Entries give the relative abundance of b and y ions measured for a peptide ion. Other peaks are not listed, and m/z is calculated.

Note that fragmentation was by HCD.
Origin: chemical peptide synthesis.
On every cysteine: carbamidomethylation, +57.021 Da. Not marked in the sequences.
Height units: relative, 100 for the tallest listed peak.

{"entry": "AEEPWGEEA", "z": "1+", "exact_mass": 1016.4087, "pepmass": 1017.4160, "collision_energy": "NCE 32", "peaks": [[201.087,41,"b(2)"],[219.098,5,"y(2)"],[330.130,15,"b(3)"],[405.162,4,"y(4)"],[427.182,8,"b(4)"],[591.241,17,"y(5)"],[613.262,6,"b(5)"],[670.283,31,"b(6)"],[688.294,100,"y(6)"],[799.326,14,"b(7)"],[817.336,4,"y(7)"],[928.368,5,"b(8)"]]}

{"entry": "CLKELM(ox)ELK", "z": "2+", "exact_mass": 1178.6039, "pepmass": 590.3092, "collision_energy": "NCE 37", "peaks": [[147.113,100,"y(1)"],[260.197,70,"y(2)"],[274.122,35,"b(2)"],[389.239,12,"y(3)"],[396.193,9,"b(6)^2+"],[402.217,6,"b(3)"],[453.752,13,"y(7)^2+"],[510.294,10,"y(8)^2+"],[531.260,33,"b(4)"],[536.275,18,"y(4)"],[644.344,28,"b(5)"],[649.359,21,"y(5)"],[778.401,37,"y(6)"],[791.379,14,"b(6)"],[906.496,51,"y(7)"],[920.422,17,"b(7)"]]}

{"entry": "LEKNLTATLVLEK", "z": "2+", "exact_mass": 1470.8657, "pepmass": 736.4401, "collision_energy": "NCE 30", "peaks": [[147.113,15,"y(1)"],[243.134,17,"b(2)"],[276.155,16,"y(2)"],[389.239,33,"y(3)"],[485.272,59,"b(4)"],[488.308,15,"y(4)"],[492.790,2,"b(9)^2+"],[598.356,20,"b(5)"],[601.392,7,"y(5)"],[615.377,58,"y(11)^2+"],[679.898,14,"y(12)^2+"],[699.404,5,"b(6)"],[702.440,16,"y(6)"],[770.441,4,"b(7)"],[773.477,27,"y(7)"],[871.488,5,"b(8)"],[874.524,100,"y(8)"],[984.572,5,"b(9)"],[987.608,74,"y(9)"],[1083.641,12,"b(10)"],[1196.725,2,"b(11)"],[1229.746,18,"y(11)"]]}

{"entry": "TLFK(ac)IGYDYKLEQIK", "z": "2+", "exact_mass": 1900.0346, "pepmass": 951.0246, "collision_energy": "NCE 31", "peaks": [[147.113,7,"y(1)"],[215.139,36,"b(2)"],[260.197,7,"y(2)"],[362.207,11,"b(3)"],[388.255,5,"y(3)"],[517.298,10,"y(4)"],[532.313,36,"b(4)"],[628.830,2,"y(10)^2+"],[630.382,18,"y(5)"],[645.397,5,"b(5)"],[685.372,6,"y(11)^2+"],[702.419,1,"b(6)"],[758.477,9,"y(6)"],[770.424,15,"y(12)^2+"],[843.959,17,"y(13)^2+"],[900.501,2,"y(14)^2+"],[921.540,22,"y(7)"],[1036.567,16,"y(8)"],[1199.631,12,"y(9)"],[1256.652,100,"y(10)"],[1369.736,53,"y(11)"],[1513.794,3,"b(12)"],[1539.842,12,"y(12)"],[1686.910,6,"y(13)"]]}